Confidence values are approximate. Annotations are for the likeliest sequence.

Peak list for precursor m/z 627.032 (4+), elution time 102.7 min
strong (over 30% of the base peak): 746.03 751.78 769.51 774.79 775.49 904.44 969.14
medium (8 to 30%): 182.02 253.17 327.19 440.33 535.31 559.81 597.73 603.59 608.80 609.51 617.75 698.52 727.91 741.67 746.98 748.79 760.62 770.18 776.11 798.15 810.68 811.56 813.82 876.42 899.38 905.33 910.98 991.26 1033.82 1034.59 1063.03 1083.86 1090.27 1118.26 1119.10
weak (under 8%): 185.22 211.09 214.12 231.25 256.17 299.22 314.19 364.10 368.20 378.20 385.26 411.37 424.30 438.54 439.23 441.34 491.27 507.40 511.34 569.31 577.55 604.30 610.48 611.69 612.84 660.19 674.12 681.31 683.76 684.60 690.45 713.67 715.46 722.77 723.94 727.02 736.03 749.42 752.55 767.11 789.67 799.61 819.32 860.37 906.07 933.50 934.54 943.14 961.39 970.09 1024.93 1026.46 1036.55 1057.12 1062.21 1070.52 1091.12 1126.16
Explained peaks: 182.02 = y1, 185.22 = b2, 253.17 = y2, 256.17 = b3, 327.19 = b4, 439.23 = y4, 440.33 = b5, 569.31 = b6, 698.52 = b7, 746.03 = y13^2+, 810.68 = y14^2+, 904.44 = y16^2+, 969.14 = y17^2+, 1033.82 = y18^2+ or b19^2+, 1083.86 = b20^2+, 1090.27 = y19^2+, 1118.26 = b21-H2O^2+
Best hit: LAAALEEGMEELMVHTMTAVSAY + a calcium ion in place of two protons (+37.947 Da) (site open) 90%
Protein's organism: Trypanosoma brucei | Observed mass: 2504.099 Da

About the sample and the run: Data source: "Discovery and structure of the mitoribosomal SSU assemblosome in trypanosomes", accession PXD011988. Biological source: Trypanosoma brucei brucei TREU927. Experimental condition: strain: TREU927; material: affinity-purified mitoribosomal small subunit assembly intermediate. Digestion: trypsin. The mass spectrometer used for acquisition was LTQ Orbitrap Elite. Expect fragment mass errors of up to 0.5 m/z.